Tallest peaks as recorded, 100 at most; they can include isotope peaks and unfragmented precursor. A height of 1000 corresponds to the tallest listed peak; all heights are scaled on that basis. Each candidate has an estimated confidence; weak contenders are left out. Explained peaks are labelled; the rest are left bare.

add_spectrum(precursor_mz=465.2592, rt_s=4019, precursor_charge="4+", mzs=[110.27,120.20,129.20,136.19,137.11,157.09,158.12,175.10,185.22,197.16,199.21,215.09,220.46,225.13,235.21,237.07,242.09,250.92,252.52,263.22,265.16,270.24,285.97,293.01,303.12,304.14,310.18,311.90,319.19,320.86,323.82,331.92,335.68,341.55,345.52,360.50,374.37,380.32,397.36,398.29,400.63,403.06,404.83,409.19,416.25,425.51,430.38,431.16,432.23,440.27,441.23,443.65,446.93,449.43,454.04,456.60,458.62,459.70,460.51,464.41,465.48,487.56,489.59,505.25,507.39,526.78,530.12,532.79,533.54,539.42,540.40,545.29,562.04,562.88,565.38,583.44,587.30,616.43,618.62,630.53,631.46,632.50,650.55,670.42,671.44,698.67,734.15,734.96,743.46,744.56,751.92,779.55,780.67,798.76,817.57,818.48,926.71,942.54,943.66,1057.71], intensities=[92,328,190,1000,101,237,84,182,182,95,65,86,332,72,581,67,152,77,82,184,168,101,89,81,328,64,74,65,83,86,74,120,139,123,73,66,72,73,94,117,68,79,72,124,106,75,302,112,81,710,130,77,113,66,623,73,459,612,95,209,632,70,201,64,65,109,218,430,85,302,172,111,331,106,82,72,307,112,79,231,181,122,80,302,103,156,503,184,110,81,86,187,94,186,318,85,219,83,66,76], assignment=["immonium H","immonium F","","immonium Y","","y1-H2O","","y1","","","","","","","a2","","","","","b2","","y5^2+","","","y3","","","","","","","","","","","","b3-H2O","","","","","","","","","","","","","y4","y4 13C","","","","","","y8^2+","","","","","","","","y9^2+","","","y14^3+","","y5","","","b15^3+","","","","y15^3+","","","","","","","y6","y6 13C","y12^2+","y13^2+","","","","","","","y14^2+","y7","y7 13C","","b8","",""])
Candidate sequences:
1. VYEALRLPVFMVHGAR (99%)
PTMs: none
Matched intensity: 43%
Cleavages seen: 12 of 15
Precursor neutral mass: 1857.008 Da
Residues the ladder does not order: L5-L7, G14-A15

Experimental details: Sample organism: Methylorubrum extorquens PA1. Experimental condition: strain: PA1; material: bacterial cells; setting: in planta (Arabidopsis thaliana phyllosphere). The digesting enzyme was trypsin. Instrument = Orbitrap Fusion; fragmentation = HCD. Fragment tolerance: 0.5 m/z.